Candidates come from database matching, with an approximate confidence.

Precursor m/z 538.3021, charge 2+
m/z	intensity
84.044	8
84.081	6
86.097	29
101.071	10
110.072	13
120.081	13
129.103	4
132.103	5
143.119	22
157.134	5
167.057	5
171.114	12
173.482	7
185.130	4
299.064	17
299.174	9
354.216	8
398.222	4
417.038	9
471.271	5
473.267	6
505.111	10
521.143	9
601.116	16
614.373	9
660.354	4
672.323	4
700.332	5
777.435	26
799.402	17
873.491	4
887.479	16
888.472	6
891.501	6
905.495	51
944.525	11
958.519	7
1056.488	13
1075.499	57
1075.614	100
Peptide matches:
#1 AVQYFLHVV (confidence 0.99)
Mods: none | Molecular formula: C53H78N12O12 | Precursor error: +3.2 ppm | Intensity explained: 40% | Bonds covered: 5 of 8 | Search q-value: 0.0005 | Protein match: Vacuolar protein sorting-associated protein 4B (VPS4B, O75351) | Residues: 37-45 | Organism: Homo sapiens | Residues whose order the peaks leave open: A1-V2, F5-L6, H7-V8
Ions assigned: 84.044 immonium Q-NH3, 86.097 immonium L/I, 101.071 immonium Q, 110.072 immonium H, 120.081 immonium F, 143.119 a2, 171.114 b2, 299.174 b3, 354.216 y3, 398.222 FLH internal, 614.373 y5, 777.435 y6, 888.472 y7-NH3, 905.495 y7, 958.519 b8

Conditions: The sample material stems from Homo sapiens. Recorded for this sample: run type: fraction series; strain: SK-N-MC expressing HLA-A*02:01; material: cells; health: Ewing sarcoma; treatment: untreated; extract: HLA class I peptides (bb7.2 immunoprecipitation); fraction: 9. Sample preparation did not include digestion with a protease. Mass spectrometer: Orbitrap Fusion.